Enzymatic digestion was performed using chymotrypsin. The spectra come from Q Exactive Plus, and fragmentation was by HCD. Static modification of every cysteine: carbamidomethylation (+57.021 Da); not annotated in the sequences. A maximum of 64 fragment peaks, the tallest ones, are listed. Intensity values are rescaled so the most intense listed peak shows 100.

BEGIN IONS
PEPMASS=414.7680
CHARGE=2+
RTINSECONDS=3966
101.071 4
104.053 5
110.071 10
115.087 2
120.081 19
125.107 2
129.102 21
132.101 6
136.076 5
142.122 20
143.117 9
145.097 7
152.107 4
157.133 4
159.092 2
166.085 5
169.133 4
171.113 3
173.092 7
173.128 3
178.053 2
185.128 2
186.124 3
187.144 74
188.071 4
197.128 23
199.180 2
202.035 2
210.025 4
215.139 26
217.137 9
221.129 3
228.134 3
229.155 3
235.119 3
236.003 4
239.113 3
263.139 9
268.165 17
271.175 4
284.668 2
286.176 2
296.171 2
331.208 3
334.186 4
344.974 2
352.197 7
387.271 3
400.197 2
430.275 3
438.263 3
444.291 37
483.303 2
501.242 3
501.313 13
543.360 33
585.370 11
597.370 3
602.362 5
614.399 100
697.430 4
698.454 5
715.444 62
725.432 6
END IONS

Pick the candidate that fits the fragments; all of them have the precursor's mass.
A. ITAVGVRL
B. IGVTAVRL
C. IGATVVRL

Best fit: A

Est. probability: 0.99
Ions assigned:
614.399 y6
187.144 a2
715.444 y7
444.291 y4
543.360 y5
215.139 b2
197.128 b2-H2O
268.165 b3-H2O
143.117 AV-CO internal
173.092 TA internal
145.097 TA-CO internal
132.101 y1
271.175 y2-NH3
697.430 b7
171.113 AV internal
597.370 y6-NH3
387.271 y3
228.134 AVG internal
286.176 b3